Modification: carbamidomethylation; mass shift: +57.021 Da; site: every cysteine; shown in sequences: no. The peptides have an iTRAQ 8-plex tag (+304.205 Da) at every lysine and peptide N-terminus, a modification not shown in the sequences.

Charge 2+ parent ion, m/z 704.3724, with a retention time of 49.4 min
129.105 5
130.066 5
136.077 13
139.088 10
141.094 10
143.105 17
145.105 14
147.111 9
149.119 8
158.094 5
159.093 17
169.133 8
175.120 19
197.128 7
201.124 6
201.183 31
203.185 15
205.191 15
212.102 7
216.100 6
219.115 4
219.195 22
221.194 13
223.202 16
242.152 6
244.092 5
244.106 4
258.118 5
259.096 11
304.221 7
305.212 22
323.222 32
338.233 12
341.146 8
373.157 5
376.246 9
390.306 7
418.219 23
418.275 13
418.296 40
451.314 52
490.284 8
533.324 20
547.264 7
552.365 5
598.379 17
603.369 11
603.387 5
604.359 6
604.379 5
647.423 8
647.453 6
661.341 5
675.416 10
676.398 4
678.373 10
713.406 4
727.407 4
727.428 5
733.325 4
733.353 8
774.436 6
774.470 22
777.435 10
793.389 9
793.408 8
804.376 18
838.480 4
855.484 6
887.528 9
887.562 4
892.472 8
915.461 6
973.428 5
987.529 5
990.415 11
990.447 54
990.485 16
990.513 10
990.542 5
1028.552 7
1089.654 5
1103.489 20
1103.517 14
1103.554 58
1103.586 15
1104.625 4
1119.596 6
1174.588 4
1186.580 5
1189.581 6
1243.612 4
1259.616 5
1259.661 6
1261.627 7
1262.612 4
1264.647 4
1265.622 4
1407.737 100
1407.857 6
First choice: LWAWEGWR
Est. probability: 0.99
Formula: C62[13C]7H94N17[15N]O14; Calculated mass: 1406.7402 Da; Mass error: -7.1 ppm; Matched intensity: 21%; Cleavages seen: 6 of 7; Order taken from the database: G6-W7
Peaks accounted for: y1-17 = 158.09, immonium W = 159.09, y1 = 175.12, whole tag = 305.21, a1 = 390.31, y3 = 418.22, b1 = 418.30, y4 = 547.26, b2 = 604.38, a3 = 647.42, b3 = 675.42, y5 = 733.35, y6 = 804.38, y7-17 = 973.43, y7 = 990.45, b5 = 990.54

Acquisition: The sample under study is from Felis catus. Sample conditions: time: 7 days post-infection. Enzymatic digestion was performed using trypsin. The measurements were made on TripleTOF 5600.